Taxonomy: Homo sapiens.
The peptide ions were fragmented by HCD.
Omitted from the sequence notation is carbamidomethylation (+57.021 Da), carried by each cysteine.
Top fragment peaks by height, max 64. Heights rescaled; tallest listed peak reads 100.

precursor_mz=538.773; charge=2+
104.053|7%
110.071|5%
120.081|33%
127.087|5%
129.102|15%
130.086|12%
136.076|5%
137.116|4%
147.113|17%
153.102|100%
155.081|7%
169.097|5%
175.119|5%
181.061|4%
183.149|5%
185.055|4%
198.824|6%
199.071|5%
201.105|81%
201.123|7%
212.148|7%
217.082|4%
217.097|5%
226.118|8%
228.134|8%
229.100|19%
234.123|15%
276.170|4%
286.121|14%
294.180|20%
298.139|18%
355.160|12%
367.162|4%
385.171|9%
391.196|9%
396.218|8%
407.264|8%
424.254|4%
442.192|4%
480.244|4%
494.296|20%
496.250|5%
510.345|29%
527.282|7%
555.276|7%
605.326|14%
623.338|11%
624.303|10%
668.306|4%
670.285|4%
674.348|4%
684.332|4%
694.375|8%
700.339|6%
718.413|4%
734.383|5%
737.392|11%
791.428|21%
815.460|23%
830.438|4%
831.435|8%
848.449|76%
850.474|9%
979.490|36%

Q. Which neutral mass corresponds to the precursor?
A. (m/z − 1.00728) × 2 = 1075.531 Da.

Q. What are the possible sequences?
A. PMGPAESLFK (0.99)

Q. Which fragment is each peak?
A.
| m/z | ion |
|---|---|
| 201.105 | a2 |
| 848.449 | y8 |
| 979.490 | y9 |
| 120.081 | imm(F) |
| 791.428 | y7 |
| 294.180 | y2 |
| 494.296 | y4 |
| 229.100 | b2 |
| 298.139 | PAE internal |
| 147.113 | y1 |
| 129.102 | y1-H2O |
| 286.121 | b3 |
| 605.326 | y5-H2O |
| 355.160 | GPAE internal |
| 130.086 | y1-NH3 |
| 623.338 | y5 |
| 385.171 | PAES internal |
| 407.264 | y3 |
| 226.118 | GPA internal |
| 396.218 | y7 2+ |
| 694.375 | y6 |
| 201.123 | SL internal |
| 104.053 | imm(M) |
| 155.081 | GP internal |
| 127.087 | GP-CO internal |
| 169.097 | PA internal |
| 199.071 | ES-H2O internal |
| 217.082 | ES internal |
| 670.285 | b7 |
| 830.438 | y8-H2O |
| 276.170 | y2-H2O |